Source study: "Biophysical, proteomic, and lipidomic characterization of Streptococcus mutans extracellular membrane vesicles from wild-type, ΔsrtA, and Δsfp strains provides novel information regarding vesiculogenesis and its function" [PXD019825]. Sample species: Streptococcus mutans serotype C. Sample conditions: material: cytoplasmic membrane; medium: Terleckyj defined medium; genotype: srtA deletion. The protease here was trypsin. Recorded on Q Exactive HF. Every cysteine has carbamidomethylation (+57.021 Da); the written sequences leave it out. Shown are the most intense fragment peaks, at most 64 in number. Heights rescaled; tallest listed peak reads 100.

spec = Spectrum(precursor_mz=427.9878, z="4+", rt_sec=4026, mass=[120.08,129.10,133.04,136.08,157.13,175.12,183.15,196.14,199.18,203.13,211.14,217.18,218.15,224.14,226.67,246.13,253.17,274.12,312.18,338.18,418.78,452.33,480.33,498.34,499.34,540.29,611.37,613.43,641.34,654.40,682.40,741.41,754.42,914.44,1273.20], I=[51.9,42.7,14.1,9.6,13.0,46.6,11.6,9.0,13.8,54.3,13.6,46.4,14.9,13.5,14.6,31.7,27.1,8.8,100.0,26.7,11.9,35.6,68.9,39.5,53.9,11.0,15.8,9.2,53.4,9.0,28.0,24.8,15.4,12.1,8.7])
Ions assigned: 133.04 C(cam) immonium, 175.12 y1, 253.17 b2-NH3, 312.18 y2, 452.33 a4, 480.33 b4, 540.29 y4, 611.37 b5, 641.34 y5, 654.40 a6, 682.40 b6, 754.42 y6, 914.44 y7
Leading candidate: IRPIMALCLTIDHR, very high, 99%
Modifications: only the fixed ones | Molecular formula: C74H129N23O19S2 | Theoretical neutral mass: 1707.9277 Da | Error: -3.2 ppm | Backbone bonds with an ion: 9 of 13 | Order taken from the database: I1-I4, I11-D12